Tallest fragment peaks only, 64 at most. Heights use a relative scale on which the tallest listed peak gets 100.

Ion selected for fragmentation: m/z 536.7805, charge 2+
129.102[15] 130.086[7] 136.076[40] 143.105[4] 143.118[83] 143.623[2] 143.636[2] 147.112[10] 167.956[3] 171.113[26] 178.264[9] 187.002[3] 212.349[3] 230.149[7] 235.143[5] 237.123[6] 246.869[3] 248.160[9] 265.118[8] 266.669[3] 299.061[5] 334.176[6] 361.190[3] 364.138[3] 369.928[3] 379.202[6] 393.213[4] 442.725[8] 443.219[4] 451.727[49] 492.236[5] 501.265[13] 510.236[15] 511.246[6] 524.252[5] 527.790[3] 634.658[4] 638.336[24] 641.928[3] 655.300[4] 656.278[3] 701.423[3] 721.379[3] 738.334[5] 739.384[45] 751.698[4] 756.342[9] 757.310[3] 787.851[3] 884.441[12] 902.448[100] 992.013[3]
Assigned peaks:
* 147.11 = y1+ +K
* 248.16 = y2+ +T
* 379.20 = y3+ +M
* 510.24 = y4+ +M
* 638.34 = y5+ +K
* 739.38 = y6+ +T
* 902.45 = y7+ +Y
* 451.73 = y7++
* 501.27 = y8++ +V
* 171.11 = b2+ +AV
* 334.18 = b3+ +Y
* 129.10 = y1-H2O+
* 130.09 = y1-NH3+
* 230.15 = y2-H2O+
* 361.19 = y3-H2O+
* 492.24 = y4-H2O+
* 721.38 = y6-H2O+
* 884.44 = y7-H2O+
* 442.73 = y7-H2O++
* 443.22 = y7-NH3++
* 143.12 = a2+
* 237.12 = YT-CO internal
* 265.12 = YT internal
* 364.14 = MMT internal
* 393.21 = YTK internal
* 524.25 = YTKM internal
* 136.08 = imm(Y)
Leading candidate: AVYTKMMTK, confident, 99%
Elemental formula: C47H81N11O13S2; Precursor error: +0.7 ppm; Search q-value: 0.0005; Protein match: Glucose-6-phosphate 1-dehydrogenase (G6PD, P11413); Protein positions: 399-407; Protein's organism: Homo sapiens

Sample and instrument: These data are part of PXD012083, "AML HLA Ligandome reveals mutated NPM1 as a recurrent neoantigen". Sample from Homo sapiens. Experimental condition: clinical group: acute myeloid leukemia; extract: HLA-bound peptides (immunoprecipitation). Prep note: protease digestion skipped. Peptide fragmentation: HCD.